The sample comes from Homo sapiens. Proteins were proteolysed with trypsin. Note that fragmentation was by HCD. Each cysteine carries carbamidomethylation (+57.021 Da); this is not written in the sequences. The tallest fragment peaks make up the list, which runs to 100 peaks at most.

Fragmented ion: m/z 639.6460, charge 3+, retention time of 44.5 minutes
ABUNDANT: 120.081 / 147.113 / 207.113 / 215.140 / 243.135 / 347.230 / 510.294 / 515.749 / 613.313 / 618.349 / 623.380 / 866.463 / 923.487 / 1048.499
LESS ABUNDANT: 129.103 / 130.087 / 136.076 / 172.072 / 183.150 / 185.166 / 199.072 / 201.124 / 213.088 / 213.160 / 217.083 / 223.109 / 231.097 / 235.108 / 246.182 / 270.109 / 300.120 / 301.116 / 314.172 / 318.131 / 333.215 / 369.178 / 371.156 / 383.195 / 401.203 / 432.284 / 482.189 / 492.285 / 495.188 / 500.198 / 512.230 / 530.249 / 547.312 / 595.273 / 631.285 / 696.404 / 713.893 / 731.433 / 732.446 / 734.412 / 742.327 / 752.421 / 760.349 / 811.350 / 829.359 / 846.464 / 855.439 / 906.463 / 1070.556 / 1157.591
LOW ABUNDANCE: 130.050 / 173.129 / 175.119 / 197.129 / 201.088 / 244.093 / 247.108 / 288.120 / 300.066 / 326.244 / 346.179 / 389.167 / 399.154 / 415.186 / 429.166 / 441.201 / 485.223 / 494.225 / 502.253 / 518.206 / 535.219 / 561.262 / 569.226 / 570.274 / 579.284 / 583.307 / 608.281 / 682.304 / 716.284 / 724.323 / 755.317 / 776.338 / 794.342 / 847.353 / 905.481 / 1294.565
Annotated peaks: 147.113 is y1, 246.182 is y2, 347.230 is y3, 510.294 is y4, 623.380 is y5, 752.421 is y6, 866.463 is y7, 923.487 is y8, 1070.556 is y9, 1157.591 is y10, 243.135 is b2, 314.172 is b3, 401.203 is b4, 530.249 is b5, 129.103 is y1-H2O, 130.087 is y1-NH3, 492.285 is y4-H2O, 734.412 is y6-H2O, 905.481 is y8-H2O, 906.463 is y8-NH3, 383.195 is b4-H2O, 742.327 is b7-H2O, 829.359 is b8-H2O, 215.140 is a2, 502.253 is a5, 172.072 is internal GN, 173.129 is internal TV-CO, 199.072 is internal SE-H2O, 201.088 is internal EA, 201.124 is internal TV, 207.113 is internal SF-CO, 213.088 is internal ET-H2O, 217.083 is internal SE, 231.097 is internal ET, 235.108 is internal SF, 244.093 is internal NE, 270.109 is internal EAS-H2O, 288.120 is internal EAS, 300.120 is internal SET-H2O, 301.116 is internal GNE, 318.131 is internal SET, 389.167 is internal ASET, 120.081 is imm. F, 136.076 is imm. Y
Likeliest peptide: LEASETESFGNEIYTVK
Probability: 0.99
Lower-ranked matches: n/a
Chemical formula: C84H129N19O32 | Calculated mass: 1915.9051 Da | Precursor mass error: +5.8 ppm | Bond coverage: 14 of 16 | Protein: mRNA cap guanine-N(7) methyltransferase (RNMT, O43148) | Position in protein: 328-344 | Species: Homo sapiens